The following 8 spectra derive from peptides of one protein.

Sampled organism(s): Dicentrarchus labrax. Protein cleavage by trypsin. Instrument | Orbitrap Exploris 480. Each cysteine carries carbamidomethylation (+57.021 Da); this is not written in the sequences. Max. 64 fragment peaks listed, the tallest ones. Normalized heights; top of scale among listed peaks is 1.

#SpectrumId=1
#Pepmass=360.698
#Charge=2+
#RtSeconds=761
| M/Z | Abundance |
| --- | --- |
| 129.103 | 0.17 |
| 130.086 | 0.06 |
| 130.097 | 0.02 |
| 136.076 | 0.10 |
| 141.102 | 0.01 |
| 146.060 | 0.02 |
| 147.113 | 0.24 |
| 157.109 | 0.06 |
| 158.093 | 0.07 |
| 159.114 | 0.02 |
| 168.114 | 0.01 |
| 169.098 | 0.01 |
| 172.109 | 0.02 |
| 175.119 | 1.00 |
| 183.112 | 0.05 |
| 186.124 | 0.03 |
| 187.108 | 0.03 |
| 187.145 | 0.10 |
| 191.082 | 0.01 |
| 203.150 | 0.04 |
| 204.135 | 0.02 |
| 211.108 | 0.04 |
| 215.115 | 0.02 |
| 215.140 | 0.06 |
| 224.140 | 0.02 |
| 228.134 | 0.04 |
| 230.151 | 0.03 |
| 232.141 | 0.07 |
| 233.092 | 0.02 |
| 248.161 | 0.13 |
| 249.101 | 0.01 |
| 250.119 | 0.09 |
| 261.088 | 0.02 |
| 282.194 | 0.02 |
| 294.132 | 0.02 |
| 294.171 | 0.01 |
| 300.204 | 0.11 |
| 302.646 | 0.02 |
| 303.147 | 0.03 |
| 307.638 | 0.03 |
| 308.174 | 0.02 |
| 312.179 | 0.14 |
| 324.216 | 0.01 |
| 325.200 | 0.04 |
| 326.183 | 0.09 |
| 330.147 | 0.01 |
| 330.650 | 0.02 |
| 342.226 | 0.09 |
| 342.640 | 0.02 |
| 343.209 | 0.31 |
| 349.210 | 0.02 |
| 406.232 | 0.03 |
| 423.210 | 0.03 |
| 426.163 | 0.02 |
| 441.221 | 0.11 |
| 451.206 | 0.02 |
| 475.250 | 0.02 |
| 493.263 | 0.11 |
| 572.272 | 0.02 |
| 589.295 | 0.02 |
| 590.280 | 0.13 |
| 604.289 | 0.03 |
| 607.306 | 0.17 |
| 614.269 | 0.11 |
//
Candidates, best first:
1. LNSGTTK (confidence 0.99)
Ions assigned: 129.103 [y1-H2O]; 130.086 [y1-NH3]; 147.113 [y1]; 211.108 [b2-NH3]; 228.134 [b2]; 230.151 [y2-H2O]; 248.161 [y2]; 349.210 [y3]; 406.232 [y4]; 475.250 [y5-H2O]; 493.263 [y5]; 589.295 [y6-H2O]; 590.280 [y6-NH3]; 607.306 [y6]

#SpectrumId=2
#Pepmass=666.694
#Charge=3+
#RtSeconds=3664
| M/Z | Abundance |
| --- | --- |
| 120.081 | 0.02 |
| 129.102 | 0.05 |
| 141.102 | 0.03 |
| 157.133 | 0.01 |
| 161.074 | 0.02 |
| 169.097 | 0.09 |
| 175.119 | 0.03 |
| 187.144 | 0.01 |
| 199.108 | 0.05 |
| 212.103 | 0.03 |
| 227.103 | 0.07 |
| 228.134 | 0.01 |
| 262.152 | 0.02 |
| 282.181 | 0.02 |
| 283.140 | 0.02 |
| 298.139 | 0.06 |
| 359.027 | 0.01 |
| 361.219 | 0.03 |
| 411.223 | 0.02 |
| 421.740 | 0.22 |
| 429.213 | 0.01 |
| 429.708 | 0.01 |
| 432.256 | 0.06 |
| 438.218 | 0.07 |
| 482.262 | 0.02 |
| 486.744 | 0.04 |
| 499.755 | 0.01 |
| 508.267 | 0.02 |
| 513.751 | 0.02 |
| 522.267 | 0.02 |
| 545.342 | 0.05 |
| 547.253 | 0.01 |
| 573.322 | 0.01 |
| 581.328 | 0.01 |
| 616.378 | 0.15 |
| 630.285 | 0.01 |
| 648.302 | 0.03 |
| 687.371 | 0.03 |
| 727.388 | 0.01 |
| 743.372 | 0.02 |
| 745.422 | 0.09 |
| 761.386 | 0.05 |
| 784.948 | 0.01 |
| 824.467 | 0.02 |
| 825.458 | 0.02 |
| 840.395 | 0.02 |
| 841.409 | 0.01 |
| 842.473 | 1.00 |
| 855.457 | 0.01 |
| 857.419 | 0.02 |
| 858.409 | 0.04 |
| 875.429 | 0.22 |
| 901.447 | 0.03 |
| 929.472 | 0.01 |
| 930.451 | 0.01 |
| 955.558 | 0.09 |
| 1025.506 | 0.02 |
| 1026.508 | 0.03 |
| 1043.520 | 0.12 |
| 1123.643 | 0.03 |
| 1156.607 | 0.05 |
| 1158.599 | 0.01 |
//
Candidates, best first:
1. GMKTETLNPAIPEALAVSR (confidence 0.99)
Ions assigned: 141.102 [int(PA-CO)]; 161.074 [a2]; 169.097 [int(PA)]; 175.119 [y1]; 199.108 [int(PE-CO)]; 212.103 [int(NP)]; 227.103 [int(PE)]; 228.134 [int(LN)]; 262.152 [y2]; 282.181 [int(PAI)]; 283.140 [int(NPA)]; 298.139 [int(PEA)]; 361.219 [y3]; 411.223 [int(AIPE)]; 421.740 [y8²⁺]; 429.213 [b8-H2O²⁺]; 429.708 [b8-NH3²⁺]; 432.256 [y4]; 438.218 [b8²⁺]; 482.262 [int(PEALA)]; 486.744 [b9²⁺]; 513.751 [b10-NH3²⁺]; 522.267 [b10²⁺]; 545.342 [y5]; 547.253 [b5]; 581.328 [int(PEALAV)]; 616.378 [y6]; 630.285 [b6-H2O]; 648.302 [b6]; 743.372 [b7-H2O]; 745.422 [y7]; 761.386 [b7]; 824.467 [y8-H2O]; 842.473 [y8]; 857.419 [b8-H2O]; 858.409 [b8-NH3]; 875.429 [b8]; 955.558 [y9]; 1025.506 [b10-H2O]; 1026.508 [b10-H2O M+1]; 1043.520 [b10]; 1123.643 [y11]; 1156.607 [b11]

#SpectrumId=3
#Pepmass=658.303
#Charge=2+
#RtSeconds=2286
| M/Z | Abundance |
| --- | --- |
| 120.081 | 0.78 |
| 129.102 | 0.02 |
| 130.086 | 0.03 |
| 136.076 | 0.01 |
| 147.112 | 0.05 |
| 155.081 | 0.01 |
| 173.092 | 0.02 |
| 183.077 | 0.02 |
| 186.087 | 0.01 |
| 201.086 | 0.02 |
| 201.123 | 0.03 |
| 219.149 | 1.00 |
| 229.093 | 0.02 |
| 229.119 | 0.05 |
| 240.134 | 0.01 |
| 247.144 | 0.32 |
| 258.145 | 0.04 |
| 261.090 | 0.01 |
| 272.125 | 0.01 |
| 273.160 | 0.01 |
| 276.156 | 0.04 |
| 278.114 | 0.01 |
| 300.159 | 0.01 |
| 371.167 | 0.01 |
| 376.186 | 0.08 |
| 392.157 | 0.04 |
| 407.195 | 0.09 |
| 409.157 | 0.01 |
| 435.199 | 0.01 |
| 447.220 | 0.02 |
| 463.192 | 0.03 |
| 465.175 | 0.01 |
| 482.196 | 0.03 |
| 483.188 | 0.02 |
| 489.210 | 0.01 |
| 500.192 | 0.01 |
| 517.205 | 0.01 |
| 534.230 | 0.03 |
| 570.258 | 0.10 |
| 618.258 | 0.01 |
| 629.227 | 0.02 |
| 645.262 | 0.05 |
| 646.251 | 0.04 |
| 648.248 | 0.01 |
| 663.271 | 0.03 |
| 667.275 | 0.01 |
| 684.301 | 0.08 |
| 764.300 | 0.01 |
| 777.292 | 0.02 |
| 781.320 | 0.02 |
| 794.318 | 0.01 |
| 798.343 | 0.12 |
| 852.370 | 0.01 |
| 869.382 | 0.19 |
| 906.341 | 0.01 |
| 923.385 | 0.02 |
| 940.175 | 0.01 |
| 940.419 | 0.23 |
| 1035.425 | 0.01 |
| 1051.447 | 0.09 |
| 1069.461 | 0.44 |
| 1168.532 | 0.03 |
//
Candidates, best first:
1. FVEAANNYMEK (confidence 0.99)
Ions assigned: 120.081 [imm(F)]; 129.102 [y1-H2O]; 130.086 [y1-NH3]; 136.076 [imm(Y)]; 147.112 [y1]; 173.092 [int(EA-CO)]; 183.077 [int(EA-H2O)]; 186.087 [int(AN)]; 201.086 [int(EA)]; 201.123 [int(VE-CO)]; 219.149 [a2]; 229.093 [int(NN)]; 229.119 [int(VE)]; 247.144 [b2]; 258.145 [y2-H2O]; 261.090 [int(ME)]; 272.125 [int(EAA)]; 276.156 [y2]; 278.114 [int(NY)]; 371.167 [int(AANN)]; 376.186 [b3]; 392.157 [int(NNY)]; 407.195 [y3]; 409.157 [int(NYM)]; 447.220 [b4]; 463.192 [int(ANNY)]; 570.258 [y4]; 667.275 [y5-NH3]; 684.301 [y5]; 781.320 [y6-NH3]; 798.343 [y6]; 869.382 [y7]; 923.385 [y8-NH3]; 940.419 [y8]; 1051.447 [y9-H2O]; 1069.461 [y9]; 1168.532 [y10]

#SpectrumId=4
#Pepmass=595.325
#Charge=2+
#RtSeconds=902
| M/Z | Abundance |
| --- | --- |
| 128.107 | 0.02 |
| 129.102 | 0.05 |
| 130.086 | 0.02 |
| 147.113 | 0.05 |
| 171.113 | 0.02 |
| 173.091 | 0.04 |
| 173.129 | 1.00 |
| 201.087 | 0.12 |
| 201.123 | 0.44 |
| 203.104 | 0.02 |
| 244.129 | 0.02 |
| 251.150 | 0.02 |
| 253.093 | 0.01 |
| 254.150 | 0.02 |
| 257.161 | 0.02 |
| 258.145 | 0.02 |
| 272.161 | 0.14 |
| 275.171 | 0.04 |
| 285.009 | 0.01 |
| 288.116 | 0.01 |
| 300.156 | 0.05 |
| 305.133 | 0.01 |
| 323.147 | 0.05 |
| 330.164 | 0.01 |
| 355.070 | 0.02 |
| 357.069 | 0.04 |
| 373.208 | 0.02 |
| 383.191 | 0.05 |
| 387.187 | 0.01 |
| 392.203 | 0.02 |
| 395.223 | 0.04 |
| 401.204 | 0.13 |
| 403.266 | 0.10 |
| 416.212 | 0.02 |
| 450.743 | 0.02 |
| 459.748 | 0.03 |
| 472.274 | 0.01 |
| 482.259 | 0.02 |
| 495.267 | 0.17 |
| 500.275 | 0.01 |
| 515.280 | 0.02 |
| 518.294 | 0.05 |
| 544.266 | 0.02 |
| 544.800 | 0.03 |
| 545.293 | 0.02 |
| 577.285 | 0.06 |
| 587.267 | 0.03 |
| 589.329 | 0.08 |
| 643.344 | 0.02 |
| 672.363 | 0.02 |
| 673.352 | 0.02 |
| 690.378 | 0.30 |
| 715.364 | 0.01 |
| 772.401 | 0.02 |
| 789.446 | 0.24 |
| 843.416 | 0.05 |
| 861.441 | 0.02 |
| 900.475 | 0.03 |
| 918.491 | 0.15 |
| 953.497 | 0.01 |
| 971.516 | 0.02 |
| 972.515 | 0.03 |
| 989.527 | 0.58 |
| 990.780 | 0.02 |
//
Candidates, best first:
1. TVAEVTADKQK (confidence 0.99)
Ions assigned: 129.102 [y1-H2O]; 130.086 [y1-NH3]; 147.113 [y1]; 171.113 [int(VA)]; 173.091 [int(TA)]; 173.129 [a2]; 201.087 [int(AE)]; 201.123 [b2]; 244.129 [int(DK)]; 254.150 [b3-H2O]; 257.161 [y2-H2O]; 258.145 [y2-NH3]; 272.161 [b3]; 275.171 [y2]; 300.156 [int(VAE)]; 330.164 [int(EVT)]; 373.208 [a4]; 383.191 [b4-H2O]; 387.187 [int(VTAD)]; 395.223 [y7²⁺]; 401.204 [b4]; 403.266 [y3]; 416.212 [int(TADK)]; 450.743 [y8-H2O²⁺]; 459.748 [y8²⁺]; 472.274 [a5]; 482.259 [b5-H2O]; 495.267 [y9²⁺]; 500.275 [b5]; 518.294 [y4]; 544.800 [y10²⁺]; 589.329 [y5]; 672.363 [b7]; 673.352 [y6-NH3]; 690.378 [y6]; 789.446 [y7]; 900.475 [y8-H2O]; 918.491 [y8]; 971.516 [y9-H2O]; 972.515 [y9-H2O M+1]; 989.527 [y9]

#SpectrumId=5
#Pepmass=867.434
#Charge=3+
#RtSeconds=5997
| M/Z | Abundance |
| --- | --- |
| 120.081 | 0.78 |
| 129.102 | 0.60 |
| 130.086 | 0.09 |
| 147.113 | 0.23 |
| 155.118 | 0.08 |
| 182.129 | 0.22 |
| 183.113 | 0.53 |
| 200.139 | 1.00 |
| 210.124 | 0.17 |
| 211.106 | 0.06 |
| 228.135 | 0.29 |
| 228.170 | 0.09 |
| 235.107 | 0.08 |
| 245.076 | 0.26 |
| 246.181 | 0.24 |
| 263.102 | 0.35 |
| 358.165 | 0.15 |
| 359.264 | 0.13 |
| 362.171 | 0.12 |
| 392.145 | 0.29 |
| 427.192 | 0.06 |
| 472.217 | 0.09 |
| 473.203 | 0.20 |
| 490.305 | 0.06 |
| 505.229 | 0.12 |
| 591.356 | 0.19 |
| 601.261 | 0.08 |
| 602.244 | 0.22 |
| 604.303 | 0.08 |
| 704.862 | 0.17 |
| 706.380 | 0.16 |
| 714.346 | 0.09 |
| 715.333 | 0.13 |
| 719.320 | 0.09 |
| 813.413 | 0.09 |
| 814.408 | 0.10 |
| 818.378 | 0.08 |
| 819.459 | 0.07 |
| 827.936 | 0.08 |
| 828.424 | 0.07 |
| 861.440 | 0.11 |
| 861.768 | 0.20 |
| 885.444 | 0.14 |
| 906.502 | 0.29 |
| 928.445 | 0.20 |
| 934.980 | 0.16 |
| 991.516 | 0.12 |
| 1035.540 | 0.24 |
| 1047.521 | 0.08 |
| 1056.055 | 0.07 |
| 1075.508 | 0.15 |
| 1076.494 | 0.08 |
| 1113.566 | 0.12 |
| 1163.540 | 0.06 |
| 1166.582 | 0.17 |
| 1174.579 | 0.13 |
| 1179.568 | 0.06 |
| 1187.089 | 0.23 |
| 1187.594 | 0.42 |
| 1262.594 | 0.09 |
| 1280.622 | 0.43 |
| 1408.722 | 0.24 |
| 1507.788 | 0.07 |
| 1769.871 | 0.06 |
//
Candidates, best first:
1. QVFDELVDFVKNMESLDTMLVK (confidence 0.99)
Ions assigned: 120.081 [imm(F)]; 129.102 [y1-H2O]; 130.086 [y1-NH3]; 147.113 [y1]; 200.139 [a2]; 210.124 [b2-H2O]; 211.106 [b2-NH3]; 228.135 [b2]; 228.170 [y2-H2O]; 235.107 [int(FD-CO)]; 245.076 [int(DE)]; 246.181 [y2]; 263.102 [int(FD)]; 359.264 [y3]; 362.171 [int(VFD)]; 392.145 [int(FDE)]; 472.217 [b4-H2O]; 473.203 [b4-NH3]; 490.305 [y4]; 505.229 [int(FDEL)]; 591.356 [y5]; 601.261 [b5-H2O]; 602.244 [b5-NH3]; 704.862 [y12²⁺]; 706.380 [y6]; 714.346 [b6-H2O]; 715.333 [b6-NH3]; 813.413 [b7-H2O]; 819.459 [y7]; 827.936 [y14²⁺]; 861.440 [precursor-H2O³⁺]; 861.768 [precursor-NH3³⁺]; 885.444 [y15²⁺]; 906.502 [y8]; 928.445 [b8-H2O]; 934.980 [y16²⁺]; 991.516 [y17²⁺]; 1035.540 [y9]; 1047.521 [y18-NH3²⁺]; 1075.508 [b9-H2O]; 1076.494 [b9-NH3]; 1113.566 [y19²⁺]; 1166.582 [y10]; 1174.579 [b10-H2O]; 1187.089 [y20²⁺]; 1187.594 [y20²⁺ M+1]; 1280.622 [y11]; 1408.722 [y12]; 1507.788 [y13]; 1769.871 [y15]

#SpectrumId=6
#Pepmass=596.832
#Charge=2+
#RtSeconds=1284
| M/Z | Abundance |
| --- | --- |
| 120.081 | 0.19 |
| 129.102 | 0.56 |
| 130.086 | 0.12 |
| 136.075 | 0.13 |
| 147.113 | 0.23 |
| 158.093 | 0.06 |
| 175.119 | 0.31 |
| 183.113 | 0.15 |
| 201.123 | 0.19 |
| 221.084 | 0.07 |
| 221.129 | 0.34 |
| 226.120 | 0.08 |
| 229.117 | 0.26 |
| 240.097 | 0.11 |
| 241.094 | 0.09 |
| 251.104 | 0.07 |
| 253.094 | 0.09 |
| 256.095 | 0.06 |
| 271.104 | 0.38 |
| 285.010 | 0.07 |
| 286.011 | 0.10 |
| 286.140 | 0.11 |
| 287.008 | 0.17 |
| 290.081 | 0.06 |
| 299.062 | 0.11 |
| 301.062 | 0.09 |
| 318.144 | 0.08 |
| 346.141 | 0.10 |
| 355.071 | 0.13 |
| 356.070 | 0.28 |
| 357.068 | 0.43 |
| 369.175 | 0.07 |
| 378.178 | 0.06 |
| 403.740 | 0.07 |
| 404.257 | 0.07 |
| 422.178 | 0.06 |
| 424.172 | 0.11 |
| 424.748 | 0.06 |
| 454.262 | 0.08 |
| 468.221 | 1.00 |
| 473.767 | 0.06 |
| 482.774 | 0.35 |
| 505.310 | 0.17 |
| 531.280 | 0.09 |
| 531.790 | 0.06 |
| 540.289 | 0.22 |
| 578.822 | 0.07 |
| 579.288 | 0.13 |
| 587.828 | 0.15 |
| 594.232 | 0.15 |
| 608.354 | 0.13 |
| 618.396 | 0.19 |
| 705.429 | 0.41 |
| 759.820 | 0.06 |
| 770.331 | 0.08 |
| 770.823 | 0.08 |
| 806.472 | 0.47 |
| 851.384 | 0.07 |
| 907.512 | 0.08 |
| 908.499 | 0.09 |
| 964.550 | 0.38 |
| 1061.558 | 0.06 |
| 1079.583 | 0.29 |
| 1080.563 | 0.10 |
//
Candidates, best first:
1. LDGTTSLTTKR (confidence 0.99)
Ions assigned: 158.093 [y1-NH3]; 175.119 [y1]; 201.123 [a2]; 229.117 [b2]; 286.140 [b3]; 369.175 [b4-H2O]; 403.740 [y7²⁺]; 404.257 [y3]; 454.262 [y8²⁺]; 473.767 [y9-H2O²⁺]; 482.774 [y9²⁺]; 505.310 [y4]; 531.280 [y10-H2O²⁺]; 540.289 [y10²⁺]; 587.828 [precursor-H2O²⁺]; 618.396 [y5]; 705.429 [y6]; 806.472 [y7]; 907.512 [y8]; 964.550 [y9]; 1061.558 [y10-H2O]; 1079.583 [y10]

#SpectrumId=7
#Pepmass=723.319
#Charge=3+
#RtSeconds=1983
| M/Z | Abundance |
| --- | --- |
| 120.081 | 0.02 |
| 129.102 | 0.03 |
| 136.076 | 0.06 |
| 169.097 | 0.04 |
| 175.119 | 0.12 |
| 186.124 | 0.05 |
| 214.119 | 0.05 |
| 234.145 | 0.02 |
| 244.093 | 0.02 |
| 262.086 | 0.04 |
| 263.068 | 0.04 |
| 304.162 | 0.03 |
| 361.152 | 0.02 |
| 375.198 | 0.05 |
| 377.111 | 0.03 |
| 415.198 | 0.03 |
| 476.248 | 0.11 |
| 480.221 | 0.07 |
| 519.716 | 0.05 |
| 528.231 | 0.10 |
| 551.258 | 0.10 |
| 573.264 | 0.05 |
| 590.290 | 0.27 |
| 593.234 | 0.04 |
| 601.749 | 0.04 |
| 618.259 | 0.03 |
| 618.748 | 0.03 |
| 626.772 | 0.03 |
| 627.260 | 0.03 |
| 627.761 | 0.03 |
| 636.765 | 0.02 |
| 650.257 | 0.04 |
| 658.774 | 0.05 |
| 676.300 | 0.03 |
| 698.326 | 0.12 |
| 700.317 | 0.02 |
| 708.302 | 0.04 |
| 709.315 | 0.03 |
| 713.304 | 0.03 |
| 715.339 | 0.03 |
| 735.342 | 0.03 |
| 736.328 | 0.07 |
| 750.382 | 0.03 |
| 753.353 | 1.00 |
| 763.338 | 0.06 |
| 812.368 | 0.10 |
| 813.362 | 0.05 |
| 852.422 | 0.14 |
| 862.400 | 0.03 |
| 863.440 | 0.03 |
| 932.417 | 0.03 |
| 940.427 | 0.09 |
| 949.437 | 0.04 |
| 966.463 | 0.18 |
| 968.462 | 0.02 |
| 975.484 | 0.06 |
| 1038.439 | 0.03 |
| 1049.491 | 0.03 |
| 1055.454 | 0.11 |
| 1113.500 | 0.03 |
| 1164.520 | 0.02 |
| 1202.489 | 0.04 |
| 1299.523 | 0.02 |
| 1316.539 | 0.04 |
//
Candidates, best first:
1. VNEHAFNQDM[Oxidation]NVYNTAER (confidence 0.99)
Ions assigned: 120.081 [imm(F)]; 136.076 [imm(Y)]; 175.119 [y1]; 186.124 [a2]; 214.119 [b2]; 244.093 [int(NE)]; 262.086 [int(M[Oxidation]N)]; 263.068 [int(DM[Oxidation])]; 304.162 [y2]; 361.152 [int(M[Oxidation]NV)]; 375.198 [y3]; 377.111 [int(DM[Oxidation]N)]; 476.248 [y4]; 480.221 [b4]; 519.716 [b9-NH3²⁺]; 528.231 [b9²⁺]; 551.258 [b5]; 573.264 [y5-NH3]; 590.290 [y5]; 593.234 [b10-NH3²⁺]; 601.749 [b10²⁺]; 650.257 [b11-NH3²⁺]; 658.774 [b11²⁺]; 698.326 [b6]; 708.302 [b12²⁺]; 735.342 [y6-H2O]; 736.328 [y6-NH3]; 753.353 [y6]; 812.368 [b7]; 852.422 [y7]; 940.427 [b8]; 949.437 [y8-NH3]; 966.463 [y8]; 1055.454 [b9]; 1113.500 [y9]; 1202.489 [b10]; 1316.539 [b11]

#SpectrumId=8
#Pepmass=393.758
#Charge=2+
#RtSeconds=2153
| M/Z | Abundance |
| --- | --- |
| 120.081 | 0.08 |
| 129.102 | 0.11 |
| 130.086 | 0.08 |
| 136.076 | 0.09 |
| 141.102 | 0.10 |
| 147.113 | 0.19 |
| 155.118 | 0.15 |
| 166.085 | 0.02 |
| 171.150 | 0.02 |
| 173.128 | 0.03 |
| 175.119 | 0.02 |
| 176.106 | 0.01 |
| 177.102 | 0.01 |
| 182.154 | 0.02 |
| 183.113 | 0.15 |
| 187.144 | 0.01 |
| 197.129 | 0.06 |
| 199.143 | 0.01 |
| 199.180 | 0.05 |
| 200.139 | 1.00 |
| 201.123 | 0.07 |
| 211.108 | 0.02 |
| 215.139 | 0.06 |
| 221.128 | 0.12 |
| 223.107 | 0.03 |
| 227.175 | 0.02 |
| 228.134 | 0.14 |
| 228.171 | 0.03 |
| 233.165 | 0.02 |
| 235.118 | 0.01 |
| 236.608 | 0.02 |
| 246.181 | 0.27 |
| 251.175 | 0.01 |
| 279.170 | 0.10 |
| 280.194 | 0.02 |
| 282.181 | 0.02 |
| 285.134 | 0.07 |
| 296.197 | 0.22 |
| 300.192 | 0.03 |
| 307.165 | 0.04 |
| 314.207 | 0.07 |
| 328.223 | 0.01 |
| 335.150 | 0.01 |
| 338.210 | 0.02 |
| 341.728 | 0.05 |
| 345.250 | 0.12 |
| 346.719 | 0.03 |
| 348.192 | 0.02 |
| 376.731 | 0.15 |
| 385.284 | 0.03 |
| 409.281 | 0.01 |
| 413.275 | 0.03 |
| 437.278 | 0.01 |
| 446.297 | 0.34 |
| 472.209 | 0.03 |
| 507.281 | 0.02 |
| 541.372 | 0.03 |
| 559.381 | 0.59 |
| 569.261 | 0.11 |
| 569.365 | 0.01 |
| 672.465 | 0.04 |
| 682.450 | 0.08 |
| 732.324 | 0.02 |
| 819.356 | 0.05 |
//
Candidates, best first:
1. NIITVVK (confidence 0.99)
Ions assigned: 129.102 [y1-H2O]; 130.086 [y1-NH3]; 147.113 [y1]; 171.150 [int(VV-CO)]; 173.128 [int(TV-CO)]; 183.113 [int(TV-H2O)]; 199.143 [int(VV)]; 199.180 [int(II-CO)]; 200.139 [a2]; 201.123 [int(TV)]; 211.108 [b2-NH3]; 215.139 [y4-NH3²⁺]; 227.175 [int(II)]; 228.134 [b2]; 228.171 [y2-H2O]; 246.181 [y2]; 280.194 [y5²⁺]; 282.181 [int(TVV-H2O)]; 296.197 [int(ITV-H2O)]; 300.192 [int(TVV)]; 314.207 [int(ITV)]; 328.223 [y3-NH3]; 345.250 [y3]; 413.275 [int(ITVV)]; 446.297 [y4]; 541.372 [y5-H2O]; 559.381 [y5]; 672.465 [y6]
Another precursor seems to contribute: TFLSYPHCR (3+), giving 175.119 [y1]; 335.150 [y2]; 472.209 [y3]; 569.261 [y4]; 732.324 [y5]; 819.356 [y6]

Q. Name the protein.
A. Vitellogenin domain-containing protein (apobb.1, A0A8C4GX89).